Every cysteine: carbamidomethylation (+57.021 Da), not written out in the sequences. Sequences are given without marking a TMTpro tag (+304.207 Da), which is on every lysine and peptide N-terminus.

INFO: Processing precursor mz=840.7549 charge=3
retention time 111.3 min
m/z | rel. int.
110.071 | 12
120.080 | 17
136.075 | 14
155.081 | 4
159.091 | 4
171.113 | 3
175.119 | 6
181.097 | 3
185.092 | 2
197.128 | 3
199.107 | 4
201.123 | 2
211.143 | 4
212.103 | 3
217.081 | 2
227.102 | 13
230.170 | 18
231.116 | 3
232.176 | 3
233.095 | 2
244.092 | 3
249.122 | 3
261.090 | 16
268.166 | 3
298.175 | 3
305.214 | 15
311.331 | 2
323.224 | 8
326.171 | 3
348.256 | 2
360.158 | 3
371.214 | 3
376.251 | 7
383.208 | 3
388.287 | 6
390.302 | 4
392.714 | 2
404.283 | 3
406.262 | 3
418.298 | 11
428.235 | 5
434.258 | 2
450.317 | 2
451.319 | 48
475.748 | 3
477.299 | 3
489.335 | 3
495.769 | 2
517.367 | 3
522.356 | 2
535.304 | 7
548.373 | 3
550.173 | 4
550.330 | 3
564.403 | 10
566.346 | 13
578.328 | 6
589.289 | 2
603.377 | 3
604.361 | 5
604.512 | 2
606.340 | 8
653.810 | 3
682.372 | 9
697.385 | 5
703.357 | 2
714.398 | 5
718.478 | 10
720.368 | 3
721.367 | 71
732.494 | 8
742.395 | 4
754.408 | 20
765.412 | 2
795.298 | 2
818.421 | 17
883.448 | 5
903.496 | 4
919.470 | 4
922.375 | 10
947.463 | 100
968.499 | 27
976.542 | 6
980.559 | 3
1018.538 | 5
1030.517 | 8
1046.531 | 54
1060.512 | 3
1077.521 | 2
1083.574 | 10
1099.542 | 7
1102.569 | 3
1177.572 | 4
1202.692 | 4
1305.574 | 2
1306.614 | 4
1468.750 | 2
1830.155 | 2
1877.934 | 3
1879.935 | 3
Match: ATEDPEVMELAFEGMDK
Reliability: very strong, 99%
Elemental formula: C97[13C]14H176N20[15N]4O37S2
Residues the ladder does not order: L10-A11
Ions assigned: 451.319 -> y1 | 566.346 -> y2 | 697.385 -> y3 | 754.408 -> y4 | 883.448 -> y5 | 1030.517 -> y6 | 376.251 -> b1 | 477.299 -> b2 | 606.340 -> b3 | 721.367 -> b4 | 818.421 -> b5 | 947.463 -> b6 | 1046.531 -> b7 | 1177.572 -> b8 | 1306.614 -> b9 | 703.357 -> b4-H2O | 348.256 -> a1 | 919.470 -> a6 | 1018.538 -> a7 | 199.107 -> int(PE-CO) | 227.102 -> int(PE) | 231.116 -> int(VM) | 233.095 -> int(ME-CO) | 261.090 -> int(ME) | 326.171 -> int(PEV) | 360.158 -> int(EVM) | 120.080 -> F immonium | 305.214 -> intact tag

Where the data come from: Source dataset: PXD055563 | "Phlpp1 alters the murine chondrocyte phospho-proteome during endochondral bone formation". Origin (species): Mus musculus. Recorded for this sample: material: chondrocytes; extract: total protein (unenriched); fraction: 03. Proteolysis: trypsin. Acquired on Orbitrap Fusion Lumos.